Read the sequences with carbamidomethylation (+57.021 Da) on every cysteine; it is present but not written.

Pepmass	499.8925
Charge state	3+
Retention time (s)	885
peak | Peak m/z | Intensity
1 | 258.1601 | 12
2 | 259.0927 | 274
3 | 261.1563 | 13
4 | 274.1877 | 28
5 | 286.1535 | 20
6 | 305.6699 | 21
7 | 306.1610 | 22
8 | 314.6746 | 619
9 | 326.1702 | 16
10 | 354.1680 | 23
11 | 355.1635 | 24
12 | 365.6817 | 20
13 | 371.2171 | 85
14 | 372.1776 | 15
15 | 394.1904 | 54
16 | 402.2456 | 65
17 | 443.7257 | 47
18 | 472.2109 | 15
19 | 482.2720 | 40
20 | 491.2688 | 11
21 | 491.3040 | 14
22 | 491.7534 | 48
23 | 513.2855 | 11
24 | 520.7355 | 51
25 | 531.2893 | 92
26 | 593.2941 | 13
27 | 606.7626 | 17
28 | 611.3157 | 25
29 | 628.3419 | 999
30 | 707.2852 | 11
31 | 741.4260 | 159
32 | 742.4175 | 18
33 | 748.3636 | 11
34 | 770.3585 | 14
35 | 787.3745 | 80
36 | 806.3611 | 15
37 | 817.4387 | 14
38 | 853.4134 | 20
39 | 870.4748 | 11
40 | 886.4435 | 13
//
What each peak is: 520.7355 -> y10 2+ | 286.1535 -> b2 | 606.7626 -> y12 2+ | 806.3611 -> y8 | 472.2109 -> y9 2+ | 261.1563 -> y3 | 258.1601 -> a2 | 707.2852 -> y7
Peptide call: VWGDPHVDESDGGK (0.90)
Mods: none; Formula: C64H92N18O24; Monoisotopic mass: 1496.6532 Da; Intensity explained: 5%; Species: Myxococcus xanthus; Observed mass: 1496.656 Da; Order not fixed by the main ion series: V1-W2, G3-D4, D8-D11, G12-K14
Further peaks fit a co-eluting peptide: EELPEQVR (2+), giving 259.0927 -> b2 | 274.1877 -> y2 | 372.1776 -> b3 | 402.2456 -> y3 | 531.2893 -> y4 | 628.3419 -> y5 | 741.4260 -> y6 | 870.4748 -> y7

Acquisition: The sample derives from Myxococcus xanthus DK 1622. Sample details: strain: DK1622 background; material: cells. Peptides were generated by digestion with trypsin. Note that the data were acquired on Orbitrap Exploris 480 with HCD fragmentation.